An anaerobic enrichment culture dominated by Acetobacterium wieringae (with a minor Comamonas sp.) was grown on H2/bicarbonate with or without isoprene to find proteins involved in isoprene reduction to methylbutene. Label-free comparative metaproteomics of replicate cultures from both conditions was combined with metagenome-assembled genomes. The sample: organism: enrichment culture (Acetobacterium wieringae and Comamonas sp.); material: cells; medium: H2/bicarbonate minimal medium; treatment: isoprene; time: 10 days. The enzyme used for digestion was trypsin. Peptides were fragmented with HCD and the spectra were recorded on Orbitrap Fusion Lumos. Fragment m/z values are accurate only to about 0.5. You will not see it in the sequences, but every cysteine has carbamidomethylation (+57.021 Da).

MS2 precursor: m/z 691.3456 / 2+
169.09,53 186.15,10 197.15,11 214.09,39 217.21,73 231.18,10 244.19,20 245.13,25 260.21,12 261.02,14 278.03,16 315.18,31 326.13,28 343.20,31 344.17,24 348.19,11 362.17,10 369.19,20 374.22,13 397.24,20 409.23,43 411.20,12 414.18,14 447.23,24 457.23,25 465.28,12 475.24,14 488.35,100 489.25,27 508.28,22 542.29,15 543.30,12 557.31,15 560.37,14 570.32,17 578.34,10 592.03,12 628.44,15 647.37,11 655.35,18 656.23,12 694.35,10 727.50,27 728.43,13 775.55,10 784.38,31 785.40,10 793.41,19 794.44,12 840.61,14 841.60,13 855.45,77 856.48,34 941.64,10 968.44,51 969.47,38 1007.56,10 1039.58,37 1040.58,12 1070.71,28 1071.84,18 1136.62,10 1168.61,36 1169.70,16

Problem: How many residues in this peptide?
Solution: The peptide has 12 residues.

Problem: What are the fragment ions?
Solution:
- 409.23: y3 +MMK
- 508.28: y4 +V
- 655.35: y5 +F
- 784.38: y6 +E
- 855.45: y7 +A
- 968.44: y8 +L
- 1039.58: y9 +A
- 1168.61: y10 +E
- 214.09: b2 +VN
- 343.20: b3 +E
- 414.18: b4 +A
- 727.50: b7 +LAE
- 260.21: y2-H2O
- 197.15: b2-NH3
- 326.13: b3-NH3
- 397.24: b4-NH3
- 186.15: a2
- 315.18: a3
- 570.32: a6
- 728.43: b7 isotope
- 785.40: y6 isotope
- 856.48: y7 isotope
- 969.47: y8 isotope
- 1040.58: y9 isotope
- 1169.70: y10 isotope

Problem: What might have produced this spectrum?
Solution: VNEALAEFVMMK
Conf.: very high
Other candidates: n/a

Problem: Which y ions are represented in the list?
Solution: y3, y4, y5, y6, y7, y8, y9 and y10.